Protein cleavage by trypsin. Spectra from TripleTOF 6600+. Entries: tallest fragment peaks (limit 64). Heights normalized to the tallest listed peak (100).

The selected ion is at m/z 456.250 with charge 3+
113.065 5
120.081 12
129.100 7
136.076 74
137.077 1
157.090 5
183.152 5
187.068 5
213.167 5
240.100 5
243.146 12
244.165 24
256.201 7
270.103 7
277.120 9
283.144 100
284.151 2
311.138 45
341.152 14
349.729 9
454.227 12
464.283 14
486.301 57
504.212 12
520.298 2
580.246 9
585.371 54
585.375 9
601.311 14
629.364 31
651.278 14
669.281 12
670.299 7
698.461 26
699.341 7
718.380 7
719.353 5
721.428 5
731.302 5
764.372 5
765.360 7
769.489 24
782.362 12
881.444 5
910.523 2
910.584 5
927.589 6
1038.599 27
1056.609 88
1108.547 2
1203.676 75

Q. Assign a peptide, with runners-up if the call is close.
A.
1) YFEGTALVNKPK	99%

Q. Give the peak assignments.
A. y2 +PK (244.17); y4 +NK (486.30); y5 +V (585.37); y6 +L (698.46); y6^2 (349.73); y7 +A (769.49); y9^2 +GT (464.28); y10 +E (1056.61); y11 +F (1203.68); b2 +YF (311.14); b6 (669.28); b7 +L (782.36); b8 +V (881.44); y1-18 (129.10); y9-17 (910.52); y10-18 (1038.60); y10-17^2 (520.30); b5-18 (580.25); b6-18 (651.28); b7-18 (764.37); a2 (283.14); internal-NK (243.15); internal-FE (277.12); imm. F (120.08); imm. Y (136.08)

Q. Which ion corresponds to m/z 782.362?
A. At m/z 782.362 the ion is b7, which denotes the first 7 residues (YFEGTAL), charge 1+.

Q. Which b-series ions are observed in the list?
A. b2, b6, b7 and b8.

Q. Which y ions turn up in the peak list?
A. y2, y4, y5, y6, y7, y9, y10 and y11.

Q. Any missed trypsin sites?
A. No missed sites.